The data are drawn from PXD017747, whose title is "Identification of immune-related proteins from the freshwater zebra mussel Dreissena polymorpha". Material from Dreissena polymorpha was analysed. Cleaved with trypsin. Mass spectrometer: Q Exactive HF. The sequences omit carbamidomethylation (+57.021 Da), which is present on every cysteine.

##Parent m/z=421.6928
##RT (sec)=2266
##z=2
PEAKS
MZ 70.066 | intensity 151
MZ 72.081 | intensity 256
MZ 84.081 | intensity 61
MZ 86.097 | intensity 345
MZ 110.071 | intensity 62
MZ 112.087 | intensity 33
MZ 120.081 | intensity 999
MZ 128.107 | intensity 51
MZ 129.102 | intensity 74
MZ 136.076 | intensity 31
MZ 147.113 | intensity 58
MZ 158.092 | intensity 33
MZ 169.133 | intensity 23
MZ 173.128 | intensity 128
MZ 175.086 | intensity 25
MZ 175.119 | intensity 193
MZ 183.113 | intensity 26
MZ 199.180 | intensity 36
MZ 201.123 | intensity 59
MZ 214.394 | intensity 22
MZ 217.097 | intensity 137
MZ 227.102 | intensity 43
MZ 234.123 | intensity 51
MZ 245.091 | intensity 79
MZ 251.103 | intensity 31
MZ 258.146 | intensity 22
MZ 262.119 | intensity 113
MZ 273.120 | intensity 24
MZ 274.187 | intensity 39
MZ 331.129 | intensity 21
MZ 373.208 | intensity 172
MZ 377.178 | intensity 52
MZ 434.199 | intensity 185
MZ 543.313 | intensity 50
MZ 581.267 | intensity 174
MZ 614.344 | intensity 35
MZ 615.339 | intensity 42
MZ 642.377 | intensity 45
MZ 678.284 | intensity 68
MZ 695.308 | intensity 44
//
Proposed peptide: FNFGSDR
Chance of being right: 0.99
Modified residues: none
Elemental formula: C37H51N11O12
Error: -1.0 ppm
Share of listed intensity explained: 50%
Bond coverage: 5 of 6
Organism: Dreissena polymorpha
Fragment ions:
ion	m/z
imm F	120.081
y1	175.119
y4	434.199
y5	581.267
b2	262.119
b2-NH3	245.091
y6-NH3	678.284
y3	377.178
a2	234.123
y6	695.308
imm R-NH3	112.087
y1-NH3	158.092
y2-NH3	273.120